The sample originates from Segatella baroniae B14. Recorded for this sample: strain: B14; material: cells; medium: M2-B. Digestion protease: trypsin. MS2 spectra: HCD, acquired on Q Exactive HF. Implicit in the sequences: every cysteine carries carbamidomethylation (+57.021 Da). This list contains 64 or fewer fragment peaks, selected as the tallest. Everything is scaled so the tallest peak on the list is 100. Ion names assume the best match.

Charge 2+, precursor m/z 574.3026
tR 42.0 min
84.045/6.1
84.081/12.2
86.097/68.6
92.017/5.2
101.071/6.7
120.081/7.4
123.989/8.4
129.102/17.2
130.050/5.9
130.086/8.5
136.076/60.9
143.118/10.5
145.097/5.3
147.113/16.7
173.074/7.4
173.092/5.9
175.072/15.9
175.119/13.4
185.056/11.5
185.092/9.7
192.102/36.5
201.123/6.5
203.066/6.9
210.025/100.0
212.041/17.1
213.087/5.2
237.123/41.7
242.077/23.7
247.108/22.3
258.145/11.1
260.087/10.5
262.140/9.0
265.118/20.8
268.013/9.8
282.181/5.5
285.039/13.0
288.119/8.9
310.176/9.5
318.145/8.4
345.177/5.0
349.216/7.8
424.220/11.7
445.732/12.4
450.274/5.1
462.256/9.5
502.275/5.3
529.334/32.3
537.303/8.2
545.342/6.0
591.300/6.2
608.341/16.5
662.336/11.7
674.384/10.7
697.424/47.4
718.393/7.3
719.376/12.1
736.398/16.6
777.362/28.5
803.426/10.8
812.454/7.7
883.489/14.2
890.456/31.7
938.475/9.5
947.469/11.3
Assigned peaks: 147.113 y1 +K, 529.334 y5, 697.424 y7 +PA, 349.216 y7^2, 812.454 y8 +D, 883.489 y9 +A, 265.118 b2 +YT, 129.102 y1-H2O, 130.086 y1-NH3, 247.108 b2-H2O, 318.145 b3-H2O, 237.123 a2, 282.181 internal APL, 288.119 internal TAD, 450.274 internal PAPLA, 84.081 K-NH3 immonium, 86.097 L/I immonium, 136.076 Y immonium
ID: YTADPAPLATK
ID confidence: confident, 99%
Alternative assignments: none
Precursor error: -1.3 ppm | Matched intensity: 40% | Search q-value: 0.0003 | Protein's organism: Segatella baroniae | Order taken from the database: Y1-T2, P5-A6, P7-T10
Looks chimeric with: DSGLDAESIDK/2 at m/z 575.27, with 203.066 b2, 260.087 b3, 262.140 y2, 462.256 y4, 591.300 y5, 662.336 y6, 777.362 y7, 947.469 y9